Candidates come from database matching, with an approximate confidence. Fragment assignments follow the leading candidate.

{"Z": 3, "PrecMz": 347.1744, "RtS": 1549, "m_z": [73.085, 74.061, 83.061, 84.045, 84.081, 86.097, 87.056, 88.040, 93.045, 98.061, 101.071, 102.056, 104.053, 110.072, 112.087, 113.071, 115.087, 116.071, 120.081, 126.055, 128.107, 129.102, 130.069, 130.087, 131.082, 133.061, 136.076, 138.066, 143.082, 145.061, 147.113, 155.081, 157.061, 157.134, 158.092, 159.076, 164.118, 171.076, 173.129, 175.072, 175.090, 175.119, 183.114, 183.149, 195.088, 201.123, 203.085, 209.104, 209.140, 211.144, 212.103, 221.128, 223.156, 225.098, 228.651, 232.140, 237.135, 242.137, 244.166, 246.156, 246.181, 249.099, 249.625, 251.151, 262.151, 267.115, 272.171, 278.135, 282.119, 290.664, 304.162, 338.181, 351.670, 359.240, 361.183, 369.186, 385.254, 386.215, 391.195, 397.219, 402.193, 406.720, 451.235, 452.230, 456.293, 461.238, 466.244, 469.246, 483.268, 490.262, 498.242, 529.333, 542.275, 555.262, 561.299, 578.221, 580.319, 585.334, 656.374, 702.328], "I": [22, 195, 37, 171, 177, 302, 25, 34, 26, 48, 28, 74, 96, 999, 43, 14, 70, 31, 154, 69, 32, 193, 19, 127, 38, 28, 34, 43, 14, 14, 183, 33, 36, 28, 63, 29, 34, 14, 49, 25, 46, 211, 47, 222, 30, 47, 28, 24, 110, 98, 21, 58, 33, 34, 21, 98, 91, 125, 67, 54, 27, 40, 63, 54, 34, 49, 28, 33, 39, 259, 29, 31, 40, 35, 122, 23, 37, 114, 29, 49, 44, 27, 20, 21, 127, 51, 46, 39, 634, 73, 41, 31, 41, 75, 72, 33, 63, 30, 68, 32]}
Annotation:
175.119 y1
232.140 y2
361.183 y3
498.242 y4
249.625 y4^2
555.262 y5
278.135 y5^2
702.328 y6
351.670 y6^2
402.193 y7^2
237.135 b2
338.181 b3
542.275 b5
158.092 y1-NH3
209.140 a2
74.061 imm T
84.045 imm E-H2O
102.056 imm E
110.072 imm H
112.087 imm R-NH3
120.081 imm F
Sequence: HVTFGHEGR
How sure: high
Other contenders: none
Modified residues: none
Elemental formula: C45H66N16O13
Calculated monoisotopic mass: 1038.4995 Da
Precursor error: +1.8 ppm
Share of listed intensity explained: 35%
Backbone bonds with an ion: 7 of 8
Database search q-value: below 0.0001
Protein: Leucine-rich repeats and immunoglobulin-like domains protein 1 (Lrig1, P70193)
Protein positions: 568-576
Precursor neutral mass: 1038.501 Da

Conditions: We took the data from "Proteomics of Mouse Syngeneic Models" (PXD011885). The sample was obtained from Mus musculus. The peptides result from digestion with trypsin. Spectra from Q Exactive, fragmentation method HCD.